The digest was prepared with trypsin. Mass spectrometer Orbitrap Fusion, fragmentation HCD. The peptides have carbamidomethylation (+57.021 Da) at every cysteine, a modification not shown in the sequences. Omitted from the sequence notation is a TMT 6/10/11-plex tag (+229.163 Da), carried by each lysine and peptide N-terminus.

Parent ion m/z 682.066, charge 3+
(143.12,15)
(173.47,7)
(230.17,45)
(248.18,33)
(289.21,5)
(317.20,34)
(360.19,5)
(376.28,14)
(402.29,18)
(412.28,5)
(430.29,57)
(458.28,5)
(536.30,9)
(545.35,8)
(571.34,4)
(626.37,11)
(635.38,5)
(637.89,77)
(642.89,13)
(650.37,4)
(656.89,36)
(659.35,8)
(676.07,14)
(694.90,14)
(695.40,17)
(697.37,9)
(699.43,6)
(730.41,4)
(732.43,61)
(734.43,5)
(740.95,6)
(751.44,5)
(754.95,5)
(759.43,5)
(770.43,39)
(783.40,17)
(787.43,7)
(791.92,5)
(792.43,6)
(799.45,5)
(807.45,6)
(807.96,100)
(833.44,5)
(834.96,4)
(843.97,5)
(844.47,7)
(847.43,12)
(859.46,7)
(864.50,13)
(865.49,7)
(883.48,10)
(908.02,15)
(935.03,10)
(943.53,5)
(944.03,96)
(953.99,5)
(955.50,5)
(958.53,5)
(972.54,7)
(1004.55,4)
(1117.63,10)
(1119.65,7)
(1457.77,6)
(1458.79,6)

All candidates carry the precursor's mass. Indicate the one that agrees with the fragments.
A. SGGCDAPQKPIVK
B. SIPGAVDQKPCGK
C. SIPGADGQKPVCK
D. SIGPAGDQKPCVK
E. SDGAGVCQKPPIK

Select C (SIPGADGQKPVCK). Matched b and y ion counts: 4 for A, 8 for B, 16 for C, 12 for D and 5 for E.

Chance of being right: 99%
Labelled peaks: 230.17: cleaved tag, 289.21: a1, 317.20: b1, 376.28: y1, 402.29: a2, 412.28: b2-H2O, 430.29: b2, 536.30: y2, 545.35: y5++, 637.89: y7++, 656.89: b9++, 676.07: precursor-H2O+++, 695.40: y8++, 732.43: y4, 754.95: b11++, 759.43: y10++, 770.43: b6, 799.45: y11-NH3++, 807.96: y11++, 834.96: b12++, 864.50: y12++, 955.50: b8